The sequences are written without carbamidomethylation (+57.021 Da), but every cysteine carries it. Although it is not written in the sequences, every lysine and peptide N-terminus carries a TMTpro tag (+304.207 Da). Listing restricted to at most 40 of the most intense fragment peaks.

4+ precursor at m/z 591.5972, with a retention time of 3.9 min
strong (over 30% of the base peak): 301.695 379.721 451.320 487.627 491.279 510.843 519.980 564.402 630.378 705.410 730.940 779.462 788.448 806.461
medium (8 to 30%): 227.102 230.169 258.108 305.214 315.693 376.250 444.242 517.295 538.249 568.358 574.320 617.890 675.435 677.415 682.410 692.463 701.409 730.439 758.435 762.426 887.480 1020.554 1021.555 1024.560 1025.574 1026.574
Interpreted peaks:
| m/z | ion |
|---|---|
| 451.320 | y1 |
| 705.410 | b4 |
| 730.940 | y7++ |
| 519.980 | y8+++ |
| 806.461 | b5 |
| 779.462 | y8++ |
| 487.627 | y7+++ |
| 788.448 | b5-H2O |
| 510.843 | y3++ |
| 491.279 | b2 |
| 568.358 | y4++ |
| 677.415 | a4 |
| 682.410 | y6++ |
| 617.890 | y5++ |
| 305.214 | whole tag |
| 538.249 | internal PPEVD |
| 574.320 | b3-H2O |
| 376.250 | b1 |
| 227.102 | internal PE |
Shortlist:
* ADTLTPPEVDHKK - 99%
Modifications: only the fixed ones
Molecular formula: C87[13C]21H178N20[15N]6O31
Monoisotopic mass: 2362.3678 Da
Cleavages seen: 10 of 12
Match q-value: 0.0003
Protein match: Septin-4 (SEPTIN4, O43236)
Protein's organism: Homo sapiens

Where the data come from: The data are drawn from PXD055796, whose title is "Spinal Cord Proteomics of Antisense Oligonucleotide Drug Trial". The sample was obtained from Homo sapiens. Conditions of this sample: run type: fraction series; material: spinal cord tissue; extract: high-pH reversed-phase peptide fraction; fraction: 87. The proteins underwent trypsin digestion. Precursors were fragmented using HCD; instrument: Orbitrap Astral.